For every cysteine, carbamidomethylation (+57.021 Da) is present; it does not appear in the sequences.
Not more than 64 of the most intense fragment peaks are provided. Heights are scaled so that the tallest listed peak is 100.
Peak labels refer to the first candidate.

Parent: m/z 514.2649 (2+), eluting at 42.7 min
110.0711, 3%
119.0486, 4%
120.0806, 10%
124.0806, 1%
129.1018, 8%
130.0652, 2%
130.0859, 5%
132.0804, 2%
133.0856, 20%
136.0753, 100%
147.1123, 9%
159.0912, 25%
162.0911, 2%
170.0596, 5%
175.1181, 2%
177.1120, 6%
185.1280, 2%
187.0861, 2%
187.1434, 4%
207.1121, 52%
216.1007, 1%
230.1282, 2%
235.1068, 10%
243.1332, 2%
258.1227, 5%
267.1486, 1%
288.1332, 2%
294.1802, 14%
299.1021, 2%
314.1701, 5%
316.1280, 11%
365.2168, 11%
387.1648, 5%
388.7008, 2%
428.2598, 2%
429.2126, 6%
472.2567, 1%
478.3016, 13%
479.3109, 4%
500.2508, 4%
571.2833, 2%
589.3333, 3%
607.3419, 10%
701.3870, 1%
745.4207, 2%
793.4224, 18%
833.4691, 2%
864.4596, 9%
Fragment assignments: y1 +K (147.1123), y2 +F (294.1802), y3 +A (365.2168), y4 +L (478.3016), y5 +E (607.3419), y6 +W (793.4224), y7 +A (864.4596), b2 +YA (235.1068), y1-H2O (129.1018), y1-NH3 (130.0859), y5-H2O (589.3333), y6-NH3^2+ (388.7008), a2 (207.1121), internal LA (185.1280), internal AW-CO (230.1282), internal EL (243.1332), internal AW (258.1227), internal WE-CO (288.1332), internal ELA (314.1701), internal WE (316.1280), internal AWE (387.1648), internal WEL (429.2126), internal AWEL (500.2508), imm(F) (120.0806), imm(Y) (136.0753), imm(W) (159.0912)
Best hit: YAWELAFK 99%
Formula: C52H70N10O12 | Mass error: -2.2 ppm | Precursor neutral mass: 1026.515 Da | Order not shown by the fragments: none

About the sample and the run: Derived from Homo sapiens. Recorded for this sample: run type: fraction series; strain: HCCLM3; material: cells; health: hepatocellular carcinoma; method: Q Exactive, data-dependent LC-MS/MS. Fragmentation technique: HCD.